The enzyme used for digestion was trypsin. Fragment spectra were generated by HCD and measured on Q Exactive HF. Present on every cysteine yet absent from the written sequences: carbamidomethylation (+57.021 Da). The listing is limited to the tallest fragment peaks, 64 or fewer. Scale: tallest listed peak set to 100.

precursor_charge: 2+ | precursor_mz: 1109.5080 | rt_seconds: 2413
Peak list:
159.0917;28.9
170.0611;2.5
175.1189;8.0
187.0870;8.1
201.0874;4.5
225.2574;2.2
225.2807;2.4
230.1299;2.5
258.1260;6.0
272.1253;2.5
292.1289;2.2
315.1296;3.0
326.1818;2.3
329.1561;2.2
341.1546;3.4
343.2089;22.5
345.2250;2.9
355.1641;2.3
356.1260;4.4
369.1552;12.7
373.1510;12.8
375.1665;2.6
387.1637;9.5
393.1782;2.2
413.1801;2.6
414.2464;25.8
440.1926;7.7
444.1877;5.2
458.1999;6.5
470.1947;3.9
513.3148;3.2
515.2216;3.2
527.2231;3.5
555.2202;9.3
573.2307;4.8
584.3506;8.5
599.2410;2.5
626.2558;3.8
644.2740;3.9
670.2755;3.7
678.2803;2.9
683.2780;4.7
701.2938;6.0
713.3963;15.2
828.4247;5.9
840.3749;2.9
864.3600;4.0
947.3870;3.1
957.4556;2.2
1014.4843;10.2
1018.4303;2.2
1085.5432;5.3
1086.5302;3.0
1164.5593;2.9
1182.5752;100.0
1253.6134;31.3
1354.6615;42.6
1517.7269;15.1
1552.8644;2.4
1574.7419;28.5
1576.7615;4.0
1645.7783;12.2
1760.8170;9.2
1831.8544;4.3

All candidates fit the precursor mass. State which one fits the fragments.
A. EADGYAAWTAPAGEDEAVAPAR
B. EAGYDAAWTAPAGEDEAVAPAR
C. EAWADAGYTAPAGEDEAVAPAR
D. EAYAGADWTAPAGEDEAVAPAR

C, peptide EAWADAGYTAPAGEDEAVAPAR.

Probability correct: 99%
Ion assignments: 175.1189 [y1 +R], 343.2089 [y3 +PA], 414.2464 [y4 +A], 513.3148 [y5 +V], 584.3506 [y6 +A], 713.3963 [y7 +E], 828.4247 [y8 +D], 957.4556 [y9 +E], 1014.4843 [y10 +G], 1182.5752 [y12 +PA], 1253.6134 [y13 +A], 1354.6615 [y14 +T], 1517.7269 [y15 +Y], 1574.7419 [y16 +G], 1645.7783 [y17 +A], 1760.8170 [y18 +D], 1831.8544 [y19 +A], 201.0874 [b2 +EA], 387.1637 [b3 +W], 458.1999 [b4 +A], 573.2307 [b5 +D], 644.2740 [b6 +A], 701.2938 [b7 +G], 864.3600 [b8 +Y], 326.1818 [y3-NH3], 1164.5593 [y12-H2O], 369.1552 [b3-H2O], 440.1926 [b4-H2O], 555.2202 [b5-H2O], 626.2558 [b6-H2O], 683.2780 [b7-H2O], 947.3870 [b9-H2O], 1018.4303 [b10-H2O], 230.1299 [int. AW-CO], 258.1260 [int. AW], 292.1289 [int. AGY], 315.1296 [int. ADAG], 355.1641 [int. PAGE], 373.1510 [int. WAD], 393.1782 [int. AGYT], 444.1877 [int. AWAD], 159.0917 [Imm-W]